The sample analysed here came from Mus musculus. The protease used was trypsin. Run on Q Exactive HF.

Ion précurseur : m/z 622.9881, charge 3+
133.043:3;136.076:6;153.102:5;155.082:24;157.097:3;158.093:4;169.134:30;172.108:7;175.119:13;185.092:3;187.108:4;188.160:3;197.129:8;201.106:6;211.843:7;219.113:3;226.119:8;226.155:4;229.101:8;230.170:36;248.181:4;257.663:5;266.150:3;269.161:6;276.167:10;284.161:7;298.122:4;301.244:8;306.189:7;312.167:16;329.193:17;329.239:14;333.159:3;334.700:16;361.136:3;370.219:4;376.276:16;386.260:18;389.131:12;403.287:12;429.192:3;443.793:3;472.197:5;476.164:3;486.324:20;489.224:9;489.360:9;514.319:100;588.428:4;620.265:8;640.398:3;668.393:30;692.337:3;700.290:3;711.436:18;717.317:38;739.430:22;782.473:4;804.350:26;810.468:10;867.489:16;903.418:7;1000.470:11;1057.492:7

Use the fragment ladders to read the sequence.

The precursor's neutral mass is 1865.942 Da, given m/z 622.9881 and charge 3+.

y ions read from the C-terminal end; the starting point is water plus a proton (19.018):
y1 175.119: +156.101 = R
y3 329.193: +154.074 = a gap that may be G + P (this step gives no order)
y4 489.224: +160.031 = C(+57.02)
y5 620.265: +131.041 = M
y6 717.317: +97.052 = P
y7 804.350: +87.033 = S
y8 903.418: +99.068 = V
y9 1000.470: +97.052 = P
y10 1057.492: +57.022 = G
From the end of the y ladder to the whole peptide (MH+): 809.46 = an unread stretch

Starting from a proton (1.007), the b series reads from the N-terminus:
b1 329.239: +328.232 = V with the terminal +229.16
b2 386.260: +57.021 = G
b3 514.319: +128.059 = Q
b5 668.393: +154.074 = a gap that may be G + P (this step gives no order)
b6 739.430: +71.037 = A
b7 810.468: +71.038 = A
b8 867.489: +57.021 = G

Putting the steps together: (tmt)-VGQ[154.074 Da]AAGPVSPMC(cam)[154.074 Da]R. This is not a full sequence.

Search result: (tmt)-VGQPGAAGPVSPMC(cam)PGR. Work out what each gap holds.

154.074: PG, 154.074 by calculation
154.074: PG, 154.074 by calculation
Peptide mass: 1865.944 Da (calculated).

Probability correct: 0.99
Interpreted peaks: 175.119 is y1, 329.193 is y3, 489.224 is y4, 620.265 is y5, 717.317 is y6, 804.350 is y7, 903.418 is y8, 1000.470 is y9, 1057.492 is y10, 329.239 is b1, 386.260 is b2, 514.319 is b3, 668.393 is b5, 739.430 is b6, 810.468 is b7, 867.489 is b8, 158.093 is y1-NH3, 312.167 is y3-NH3, 472.197 is y4-NH3, 700.290 is y6-NH3, 301.244 is a1, 486.324 is a3, 640.398 is a5, 711.436 is a6, 782.473 is a7, 155.082 is int. PG, 157.097 is int. SP-CO, 169.134 is int. PV-CO, 185.092 is int. SP, 187.108 is int. VS, 197.129 is int. PV, 201.106 is int. PM-CO, 226.119 is int. QP, 229.101 is int. PM, 266.150 is int. PVS-H2O, 284.161 is int. PVS, 389.131 is int. PMC(cam), 476.164 is int. SPMC(cam), 133.043 is imm. C(cam), 230.170 is cleaved tag